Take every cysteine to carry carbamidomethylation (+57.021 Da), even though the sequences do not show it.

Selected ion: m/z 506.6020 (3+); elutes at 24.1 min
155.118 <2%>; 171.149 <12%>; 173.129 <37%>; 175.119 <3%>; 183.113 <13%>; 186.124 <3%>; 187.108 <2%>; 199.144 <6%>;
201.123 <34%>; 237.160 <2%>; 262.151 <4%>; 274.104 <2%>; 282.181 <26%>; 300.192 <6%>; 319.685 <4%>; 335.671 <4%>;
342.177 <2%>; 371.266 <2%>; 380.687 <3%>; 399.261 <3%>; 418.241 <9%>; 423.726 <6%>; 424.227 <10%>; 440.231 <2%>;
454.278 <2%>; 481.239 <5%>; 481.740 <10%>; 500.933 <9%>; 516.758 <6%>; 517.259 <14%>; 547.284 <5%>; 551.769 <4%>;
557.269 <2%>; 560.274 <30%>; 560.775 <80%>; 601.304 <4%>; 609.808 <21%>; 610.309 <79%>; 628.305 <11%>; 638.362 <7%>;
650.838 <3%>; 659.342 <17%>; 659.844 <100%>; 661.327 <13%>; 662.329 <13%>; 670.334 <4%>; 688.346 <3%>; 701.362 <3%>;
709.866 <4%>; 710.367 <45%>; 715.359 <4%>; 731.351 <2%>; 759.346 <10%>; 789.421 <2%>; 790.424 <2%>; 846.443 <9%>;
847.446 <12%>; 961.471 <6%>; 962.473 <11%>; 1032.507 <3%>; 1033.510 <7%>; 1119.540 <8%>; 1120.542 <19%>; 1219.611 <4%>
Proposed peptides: {"VTVVSADGKNEGVSR": "high, 99%"}
Modified residues: none; Elemental formula: C62H108N20O24; Theoretical neutral mass: 1516.7845 Da; Mass error: -0.2 ppm; Matched intensity: 35%; Backbone bonds with an ion: 13 of 14; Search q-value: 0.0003; Order taken from the database: G12-V13
Peak identities: y1 (175.119); y2 (262.151); y4 (418.241); y5 (547.284); y6 (661.327); y7 (789.421); y8 (846.443); y8^2 (423.726); y9 (961.471); y9^2 (481.239); y10 (1032.507); y10^2 (516.758); y11 (1119.540); y11^2 (560.274); y12^2 (609.808); y13^2 (659.342); y14^2 (709.866); b2 (201.123); b3 (300.192); b4 (399.261); b2-18 (183.113); b3-18 (282.181); a2 (173.129); a4 (371.266); internal SAD (274.104)

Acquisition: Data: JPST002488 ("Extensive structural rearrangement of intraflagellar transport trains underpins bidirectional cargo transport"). This sample is of Chlamydomonas reinhardtii origin. Conditions of this sample: strain: CC-4422 (dhc1b-3, mt+); genotype: dhc1b-3 temperature-sensitive dynein-2 heavy chain mutant; material: cilia; treatment: 34 °C for 10 hours, in situ DSSO cross-linking; medium: Tris-acetate-phosphate (TAP); extract: DSSO cross-linked peptides, size exclusion chromatography fraction; fraction: SEC B12. The proteins had been digested by trypsin. Instrument used: Orbitrap Eclipse.